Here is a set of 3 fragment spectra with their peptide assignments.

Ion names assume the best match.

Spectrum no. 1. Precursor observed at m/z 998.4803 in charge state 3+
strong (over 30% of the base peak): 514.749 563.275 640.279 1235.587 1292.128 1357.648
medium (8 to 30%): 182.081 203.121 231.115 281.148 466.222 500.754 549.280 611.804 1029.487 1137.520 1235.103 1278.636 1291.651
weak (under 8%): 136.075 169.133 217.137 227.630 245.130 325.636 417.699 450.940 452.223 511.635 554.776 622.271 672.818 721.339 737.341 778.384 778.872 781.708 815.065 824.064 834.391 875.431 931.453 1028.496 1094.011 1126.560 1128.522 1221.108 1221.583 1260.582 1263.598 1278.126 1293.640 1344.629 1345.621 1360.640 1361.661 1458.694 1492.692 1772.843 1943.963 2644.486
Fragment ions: y1 at 182.081 | y2 at 281.148 | b6 at 640.279 | b7 at 737.341 | b8 at 834.391 | b8 2+ at 417.699 | b9 at 931.453 | b9 2+ at 466.222 | b10 at 1028.496 | b10 2+ at 514.749 | b11 2+ at 563.275 | b12 2+ at 611.804 | b24 2+ at 1235.103 | b25 2+ at 1291.651 | b6-H2O at 622.271 | b22-NH3 2+ at 1128.522 | Imm-Y at 136.075
Sequence: GPQYGHPPPPPPPPEYGPHADSPVLMVY
Confidence: 0.90
Alternative assignments: nothing close
Molecular formula: C141H197N33O38S
Matched intensity: 39%

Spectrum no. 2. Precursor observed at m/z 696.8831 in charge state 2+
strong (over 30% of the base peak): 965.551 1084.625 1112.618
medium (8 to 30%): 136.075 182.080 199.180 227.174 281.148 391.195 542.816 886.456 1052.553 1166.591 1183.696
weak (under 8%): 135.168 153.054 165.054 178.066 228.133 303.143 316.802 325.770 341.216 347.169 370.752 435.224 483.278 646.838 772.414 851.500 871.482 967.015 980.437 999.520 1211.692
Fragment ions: y1 at 182.080 | y2 at 281.148 | y10 at 1052.553 | y11 at 1166.591 | b2 at 227.174 | b3 at 341.216 | b8 at 851.500 | b10 at 965.551 | b10 2+ at 483.278 | b11 at 1112.618 | b12 at 1211.692 | a2 at 199.180 | a11 at 1084.625 | a12 at 1183.696 | int(LN) at 228.133 | Imm-Y at 136.075
Sequence: ILNPRSVAGGFVY
Confidence: 0.99
Alternative assignments: nothing close
Molecular formula: C65H101N17O17
Matched intensity: 75%

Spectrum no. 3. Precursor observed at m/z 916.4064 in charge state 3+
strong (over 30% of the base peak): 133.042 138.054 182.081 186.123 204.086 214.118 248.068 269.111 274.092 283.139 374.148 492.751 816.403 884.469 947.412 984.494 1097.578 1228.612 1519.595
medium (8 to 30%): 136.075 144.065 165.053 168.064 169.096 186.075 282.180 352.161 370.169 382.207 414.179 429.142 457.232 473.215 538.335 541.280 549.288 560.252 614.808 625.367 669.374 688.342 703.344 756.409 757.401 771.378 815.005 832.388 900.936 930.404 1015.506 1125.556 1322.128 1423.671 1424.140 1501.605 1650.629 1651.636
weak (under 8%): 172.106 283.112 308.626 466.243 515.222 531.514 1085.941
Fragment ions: y1 at 182.081 | y2 at 269.111 | y3 at 429.142 | y14 at 1519.595 | y15 at 1650.629 | b2 at 214.118 | b3 at 374.148 | b4 at 473.215 | b5 at 560.252 | b6 at 688.342 | b7 at 816.403 | b8 2+ at 457.232 | b9 at 984.494 | b9 2+ at 492.751 | b10 at 1097.578 | b10 2+ at 549.288 | b11 at 1228.612 | b11 2+ at 614.808 | y14-H2O at 1501.605 | b17-NH3 2+ at 900.936 | a2 at 186.123 | int(PA) at 169.096 | int(SC[+57.0215]) at 248.068 | int(PAI) at 282.180 | int(PGQ) at 283.139 | int(PGQS) at 370.169 | int(MPGQ) at 414.179 | Imm-C(cam) at 133.042 | Imm-Y at 136.075 | y15 13C at 1651.636
Sequence: NVC[+57.0215]VSKQPAIMPGQSYGLEDGSC[+57.0215]SY
Confidence: 0.99
Alternative assignments: nothing close
Molecular formula: C115H179N31O41S3
Matched intensity: 65%

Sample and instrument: Digestion of the proteins employed chymotrypsin. Instrument and fragmentation method: Q Exactive, HCD.